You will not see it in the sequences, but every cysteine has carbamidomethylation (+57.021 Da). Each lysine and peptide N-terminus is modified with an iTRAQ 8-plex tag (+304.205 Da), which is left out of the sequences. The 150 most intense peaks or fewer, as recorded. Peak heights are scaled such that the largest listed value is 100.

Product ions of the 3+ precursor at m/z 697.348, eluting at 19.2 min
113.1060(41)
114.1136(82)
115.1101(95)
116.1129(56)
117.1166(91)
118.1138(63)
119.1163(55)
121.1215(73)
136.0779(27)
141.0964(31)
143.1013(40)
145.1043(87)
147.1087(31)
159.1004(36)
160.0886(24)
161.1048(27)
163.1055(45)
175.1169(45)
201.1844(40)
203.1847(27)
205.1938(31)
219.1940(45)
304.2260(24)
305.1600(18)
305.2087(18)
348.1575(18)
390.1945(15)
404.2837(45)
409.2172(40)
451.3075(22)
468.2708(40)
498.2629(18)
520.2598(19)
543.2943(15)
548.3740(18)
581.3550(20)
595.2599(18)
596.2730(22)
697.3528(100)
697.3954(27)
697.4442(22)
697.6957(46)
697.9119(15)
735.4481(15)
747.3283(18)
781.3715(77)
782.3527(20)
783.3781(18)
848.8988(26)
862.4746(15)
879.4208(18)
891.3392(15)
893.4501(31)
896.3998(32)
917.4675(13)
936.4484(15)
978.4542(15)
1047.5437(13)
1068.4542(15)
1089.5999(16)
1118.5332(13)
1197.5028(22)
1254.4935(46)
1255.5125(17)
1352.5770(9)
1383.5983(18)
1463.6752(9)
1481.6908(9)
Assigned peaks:
115.1101: tag reporter
117.1166: tag reporter
114.1136: tag reporter
781.3715: y6
121.1215: tag reporter
118.1138: tag reporter
116.1129: tag reporter
119.1163: tag reporter
1254.4935: y11
175.1169: y1
404.2837: b1
113.1060: tag reporter
409.2172: y3
896.3998: y7
1197.5028: y10
520.2598: y4-H2O
305.1600: y2-NH3
1068.4542: y9
Ranked matches:
1. VKGEGDDWGESFR | secure
Modified residues: only the fixed ones; Intensity explained: 42%; Bond coverage: 8 of 12; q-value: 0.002; Protein match: Probable glucan 1,3-alpha-glucosidase (Ahy_A08g040975, A0A445C184); Position in protein: 192-204; Measured neutral mass: 2089.022 Da

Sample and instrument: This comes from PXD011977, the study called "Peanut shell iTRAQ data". Organism of origin: Arachis hypogaea. The sample: run type: fraction series; material: shell; extract: high-pH reversed-phase peptide fraction; itraq channels: mixed treatment conditions. Protein digestion was performed with trypsin. The mass spectrometer was TripleTOF 5600.